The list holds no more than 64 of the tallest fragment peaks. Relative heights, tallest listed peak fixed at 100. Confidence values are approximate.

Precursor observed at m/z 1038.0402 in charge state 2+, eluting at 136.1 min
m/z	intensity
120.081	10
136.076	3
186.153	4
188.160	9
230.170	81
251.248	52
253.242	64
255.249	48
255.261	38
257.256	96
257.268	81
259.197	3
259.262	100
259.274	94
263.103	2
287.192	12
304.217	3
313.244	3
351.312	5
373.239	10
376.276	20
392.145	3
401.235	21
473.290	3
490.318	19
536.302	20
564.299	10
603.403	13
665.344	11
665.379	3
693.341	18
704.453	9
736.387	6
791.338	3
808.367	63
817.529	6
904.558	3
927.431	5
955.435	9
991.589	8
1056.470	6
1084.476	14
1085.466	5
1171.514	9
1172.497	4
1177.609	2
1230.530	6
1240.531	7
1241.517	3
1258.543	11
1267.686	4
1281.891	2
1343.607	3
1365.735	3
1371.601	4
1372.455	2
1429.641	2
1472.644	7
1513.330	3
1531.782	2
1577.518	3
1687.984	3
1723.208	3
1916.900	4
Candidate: (+229.16)-GNYEDFESSLTLNK(+229.16)
Probability correct: 99%
PTMs: a TMT 6/10/11-plex tag on the N-terminus and a TMT 6/10/11-plex tag on K14
Theoretical neutral mass: 2074.0624 Da
Error: +1.6 ppm
Share of listed intensity explained: 37%
Bond coverage: 13 of 13
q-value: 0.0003
Protein's organism: Mytilus galloprovincialis
Neutral mass: 2074.066 Da
Peak assignments:
  376.276 y1
  490.318 y2
  603.403 y3
  704.453 y4
  817.529 y5
  991.589 y7
  287.192 b1
  401.235 b2
  564.299 b3
  693.341 b4
  808.367 b5
  955.435 b6
  1084.476 b7
  1171.514 b8
  1258.543 b9
  473.290 y2-NH3
  791.338 b5-NH3
  1240.531 b9-H2O
  1241.517 b9-NH3
  259.197 a1
  373.239 a2
  536.302 a3
  665.344 a4
  392.145 EDF internal
  120.081 F immonium
  136.076 Y immonium
  230.170 whole tag

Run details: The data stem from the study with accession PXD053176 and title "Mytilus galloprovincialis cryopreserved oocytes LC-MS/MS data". Organism of origin: Mytilus galloprovincialis. Sample details: material: oocytes; multiplexed conditions: seawater control, DMSO 1.5 M, ethylene glycol 1.5 M, each cryoprotectant with flash freezing or monitored slow freezing; fraction: 4. The peptides come from proteins digested with trypsin. Instrument: LTQ Orbitrap Elite.